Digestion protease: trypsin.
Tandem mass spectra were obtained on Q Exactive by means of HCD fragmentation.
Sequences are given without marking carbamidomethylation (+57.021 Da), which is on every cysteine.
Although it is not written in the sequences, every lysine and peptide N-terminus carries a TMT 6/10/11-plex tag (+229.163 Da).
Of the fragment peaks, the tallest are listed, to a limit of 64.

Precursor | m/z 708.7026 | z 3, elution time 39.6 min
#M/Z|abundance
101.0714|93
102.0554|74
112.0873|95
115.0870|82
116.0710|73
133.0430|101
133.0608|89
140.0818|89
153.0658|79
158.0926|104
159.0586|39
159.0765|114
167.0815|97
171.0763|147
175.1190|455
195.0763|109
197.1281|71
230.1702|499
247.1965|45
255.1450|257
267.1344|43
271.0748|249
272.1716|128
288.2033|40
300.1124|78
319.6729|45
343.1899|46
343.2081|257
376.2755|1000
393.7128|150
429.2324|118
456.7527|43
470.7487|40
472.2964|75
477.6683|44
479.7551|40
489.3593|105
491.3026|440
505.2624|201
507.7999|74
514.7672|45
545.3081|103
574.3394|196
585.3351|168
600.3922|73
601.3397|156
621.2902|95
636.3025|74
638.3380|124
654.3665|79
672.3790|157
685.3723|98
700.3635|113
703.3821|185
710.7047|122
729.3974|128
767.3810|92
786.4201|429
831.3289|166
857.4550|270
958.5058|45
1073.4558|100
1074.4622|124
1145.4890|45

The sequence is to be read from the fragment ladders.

The precursor at m/z 708.7026, charge 3+, has a neutral mass of 2123.086 Da.

y series | from C-terminus | start H2O + H+ (19.018):
y1 376.2755: +357.2577 = K(+229.16)
y2 491.3026: +115.0271 = maybe D
y3 638.3380: +147.0354 = M(+15.99)
y4 767.3810: +129.0430 = E
Spacing between the final y ion and MH+: 1356.71 = unidentified residues

b series, reading in from the N-terminus, initial value a proton (1.007):
b2 472.2964: +471.2891 = possibly E + L/I, after taking off the terminal +229.16
b3 601.3397: +129.0433 = E
b4 672.3790: +71.0393 = A
b5 729.3974: +57.0184 = G
b6 786.4201: +57.0227 = G
b7 857.4550: +71.0349 = A
b8 958.5058: +101.0508 = T

Joining the ladders at b 958.5058 and y 767.3810: 399.21 = unidentified residues

Combined: (471.2891 Da)EAGGAT(399.21 Da)EM[+15.9949](115.0271 Da)K. These steps give only the mass of each gap.

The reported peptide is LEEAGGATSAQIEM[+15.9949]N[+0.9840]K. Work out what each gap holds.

- [+229.1629]-LE: calculated 471.290, observed 471.2891
- SAQI: calculated 399.212, observed 399.21
- N[+0.9840]: calculated 115.027, observed 115.0271
Its calculated mass is 2123.082 Da, and the precursor gives 2123.086.

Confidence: 99%
Ion assignments:
  101.0714 Imm-Q
  102.0554 Imm-E
  230.1702 tag ion
  319.6729 y3++
  376.2755 y1
  472.2964 b2
  491.3026 y2
  574.3394 y3-CH4SO
  601.3397 b3
  638.3380 y3
  654.3665 b4-H2O
  672.3790 b4
  703.3821 y4-CH4SO
  729.3974 b5
  767.3810 y4
  786.4201 b6
  857.4550 b7
  958.5058 b8